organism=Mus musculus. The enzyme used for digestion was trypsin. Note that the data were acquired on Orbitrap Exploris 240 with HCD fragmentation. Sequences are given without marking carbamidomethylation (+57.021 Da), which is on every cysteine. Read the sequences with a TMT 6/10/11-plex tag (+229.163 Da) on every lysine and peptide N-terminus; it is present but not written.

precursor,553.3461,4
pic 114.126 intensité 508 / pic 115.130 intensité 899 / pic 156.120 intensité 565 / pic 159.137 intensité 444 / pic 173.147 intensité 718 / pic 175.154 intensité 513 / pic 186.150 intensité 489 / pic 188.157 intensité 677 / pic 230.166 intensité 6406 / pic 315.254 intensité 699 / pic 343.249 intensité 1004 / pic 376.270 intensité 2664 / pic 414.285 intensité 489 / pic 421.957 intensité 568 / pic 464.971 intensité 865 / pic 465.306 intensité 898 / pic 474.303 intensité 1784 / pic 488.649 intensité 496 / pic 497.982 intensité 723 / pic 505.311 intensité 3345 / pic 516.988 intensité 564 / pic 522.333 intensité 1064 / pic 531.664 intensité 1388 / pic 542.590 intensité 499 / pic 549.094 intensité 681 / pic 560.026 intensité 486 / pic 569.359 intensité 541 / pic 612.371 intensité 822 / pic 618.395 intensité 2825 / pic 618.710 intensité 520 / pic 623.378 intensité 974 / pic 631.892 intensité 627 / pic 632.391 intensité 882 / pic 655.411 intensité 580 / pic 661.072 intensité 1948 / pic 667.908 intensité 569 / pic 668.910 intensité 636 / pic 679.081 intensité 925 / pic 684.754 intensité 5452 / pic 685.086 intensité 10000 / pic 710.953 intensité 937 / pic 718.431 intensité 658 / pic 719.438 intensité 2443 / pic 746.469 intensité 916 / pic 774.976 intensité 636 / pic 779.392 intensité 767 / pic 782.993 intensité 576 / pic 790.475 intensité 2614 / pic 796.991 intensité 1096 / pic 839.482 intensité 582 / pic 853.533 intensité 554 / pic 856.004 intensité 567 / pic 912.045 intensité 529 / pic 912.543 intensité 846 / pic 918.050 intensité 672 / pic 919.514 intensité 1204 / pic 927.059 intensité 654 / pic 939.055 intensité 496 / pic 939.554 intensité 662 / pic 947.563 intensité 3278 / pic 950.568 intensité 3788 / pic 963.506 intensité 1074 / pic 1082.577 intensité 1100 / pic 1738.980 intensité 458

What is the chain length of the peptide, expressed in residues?
Residue count: 11.

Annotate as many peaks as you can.
y1 +K (376.270), y2 +E (505.311), y3 +L (618.395), y4 +T (719.438), y5 +A (790.475), y6 +E (919.514), y7 +Y (1082.577), y10^3 +AKK (623.378), b1 +L (343.249), b2 +A (414.285), b6^2 (710.953), b6^3 (474.303), b7^2 +A (746.469), b7^3 (497.982), b8^2 +T (796.991), b8^3 (531.664), b9^2 +L (853.533), b9^3 (569.359), b10^2 +E (918.050), b10^3 (612.371), a1 (315.254), precursor-NH3^4 (549.094), tag ion (230.166)

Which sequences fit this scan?
1) LAKKYEATLEK, confident, 99%

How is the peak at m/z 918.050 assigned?
m/z 918.050 is assigned as b10^2, that is, the first 10 residues (LAKKYEATLE), charge 2+.

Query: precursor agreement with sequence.
theoretical_mz=553.3537; error=-13.8 ppm.

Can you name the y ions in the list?
y1, y2, y3, y4, y5, y6, y7 and y10.